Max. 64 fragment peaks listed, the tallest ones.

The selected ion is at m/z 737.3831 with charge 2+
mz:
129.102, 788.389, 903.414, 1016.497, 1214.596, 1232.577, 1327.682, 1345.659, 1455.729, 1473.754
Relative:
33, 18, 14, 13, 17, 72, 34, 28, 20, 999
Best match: KLSELDDRADALQ [99%]
Modified residues: none; Elemental formula: C61H104N18O24; Precursor error: +3.1 ppm; Bond coverage: 7 of 12; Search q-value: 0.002; Observed mass: 1472.752 Da; Residues the ladder does not order: S3-E4, D7-A11
Fragment ions:
* 788.389 = y7
* 903.414 = y8
* 1016.497 = y9
* 1214.596 = b11
* 1232.577 = y11
* 1327.682 = b12
* 1345.659 = y12
* 1473.754 = precursor

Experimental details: The sample under study is from Homo sapiens. Sample conditions: run type: fraction series; strain: SK-N-MC expressing HLA-A*02:01; material: cells; health: Ewing sarcoma; treatment: untreated; extract: HLA class I peptides (bb7.2 immunoprecipitation); fraction: 6. The experiment did not involve protease digestion of the sample. Spectrometer: Orbitrap Fusion.